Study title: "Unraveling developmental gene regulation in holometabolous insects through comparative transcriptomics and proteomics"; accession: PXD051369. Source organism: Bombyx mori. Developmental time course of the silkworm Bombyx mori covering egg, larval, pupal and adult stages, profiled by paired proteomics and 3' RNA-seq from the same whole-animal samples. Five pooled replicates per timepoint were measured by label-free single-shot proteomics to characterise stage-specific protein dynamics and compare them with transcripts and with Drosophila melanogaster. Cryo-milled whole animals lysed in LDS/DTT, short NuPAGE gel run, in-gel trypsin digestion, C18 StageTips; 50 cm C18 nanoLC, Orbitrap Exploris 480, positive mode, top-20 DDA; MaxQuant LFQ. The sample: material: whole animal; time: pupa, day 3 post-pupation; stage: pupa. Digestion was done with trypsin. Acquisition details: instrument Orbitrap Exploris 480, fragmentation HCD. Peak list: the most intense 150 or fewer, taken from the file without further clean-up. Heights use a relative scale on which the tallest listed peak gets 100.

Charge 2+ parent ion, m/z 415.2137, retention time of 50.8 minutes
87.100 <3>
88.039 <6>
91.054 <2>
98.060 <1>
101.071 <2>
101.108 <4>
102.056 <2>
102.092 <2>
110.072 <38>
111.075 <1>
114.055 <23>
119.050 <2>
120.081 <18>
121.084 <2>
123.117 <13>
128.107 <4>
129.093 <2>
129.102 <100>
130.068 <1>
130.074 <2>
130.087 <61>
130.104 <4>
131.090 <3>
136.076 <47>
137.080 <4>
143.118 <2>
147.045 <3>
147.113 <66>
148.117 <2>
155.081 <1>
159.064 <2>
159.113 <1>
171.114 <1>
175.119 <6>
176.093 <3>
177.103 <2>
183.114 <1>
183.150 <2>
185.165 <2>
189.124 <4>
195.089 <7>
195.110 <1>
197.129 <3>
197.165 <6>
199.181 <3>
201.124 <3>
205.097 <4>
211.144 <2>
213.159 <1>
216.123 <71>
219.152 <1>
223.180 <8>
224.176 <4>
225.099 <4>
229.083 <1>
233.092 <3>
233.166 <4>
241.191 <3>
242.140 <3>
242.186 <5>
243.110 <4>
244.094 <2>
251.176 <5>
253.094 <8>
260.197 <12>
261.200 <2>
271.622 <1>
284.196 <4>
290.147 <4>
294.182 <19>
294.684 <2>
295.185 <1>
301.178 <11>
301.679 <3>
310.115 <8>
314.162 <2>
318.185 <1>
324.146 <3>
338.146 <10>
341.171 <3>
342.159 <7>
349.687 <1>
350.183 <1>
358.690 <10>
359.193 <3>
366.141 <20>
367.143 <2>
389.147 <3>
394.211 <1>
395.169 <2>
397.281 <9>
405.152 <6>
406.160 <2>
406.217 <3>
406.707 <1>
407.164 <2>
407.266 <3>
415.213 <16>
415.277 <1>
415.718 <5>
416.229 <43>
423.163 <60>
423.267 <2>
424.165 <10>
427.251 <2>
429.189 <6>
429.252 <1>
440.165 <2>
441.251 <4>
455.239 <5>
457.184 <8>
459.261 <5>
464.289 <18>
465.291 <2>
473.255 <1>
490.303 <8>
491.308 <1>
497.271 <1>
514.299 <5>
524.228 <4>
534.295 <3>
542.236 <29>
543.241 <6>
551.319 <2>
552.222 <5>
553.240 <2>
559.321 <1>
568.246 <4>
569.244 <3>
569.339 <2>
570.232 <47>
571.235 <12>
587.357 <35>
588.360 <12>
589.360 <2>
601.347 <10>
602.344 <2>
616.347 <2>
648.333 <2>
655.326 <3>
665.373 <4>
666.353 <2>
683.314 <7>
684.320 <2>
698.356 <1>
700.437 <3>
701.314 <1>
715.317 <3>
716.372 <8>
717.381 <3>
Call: [Acetyl]-ADHGFLK
Confidence in the match: almost certain, 99%
Other contenders: none
Explained intensity: 60% | From protein: cystathionine gamma-lyase (692801, Q2F6B7) | Position in protein: 2-8 | Species: Bombyx mori | Measured neutral mass: 828.413 Da | Order not fixed by the main ion series: none
Assigned peaks:
129.10  y1-H2O
147.11  y1
130.09  y1-NH3
423.16  b4
570.23  b5
110.07  immonium H
542.24  a5
114.06  b1
366.14  b3
464.29  y4
120.08  immonium F
415.21  precursor^2
260.20  y2
571.24  b5 isotope
301.18  y5^2
601.35  y5
358.69  y6^2
424.17  b4 isotope
338.15  a3
457.18  int DHGF
253.09  int DH
716.37  y6
310.12  int DHG
342.16  b6^2
195.09  int HG
683.31  b6
543.24  a5 isotope
405.15  b4-H2O
88.04  immonium D
552.22  b5-H2O
455.24  int HGFL
242.19  y2-H2O
415.72  precursor^2 isotope
205.10  int GF
225.10  int DH-CO
101.11  immonium K
717.38  y6 isotope
359.19  y6^2 isotope
655.33  a6
301.68  y5^2 isotope
131.09  y1-NH3 isotope
407.27  y3
465.29  y4 isotope
684.32  b6 isotope
121.08  immonium F isotope
395.17  a4
148.12  y1 isotope
177.10  int GF-CO
367.14  b3 isotope
261.20  y2 isotope
349.69  y6-H2O^2
229.08  b2
111.08  immonium H isotope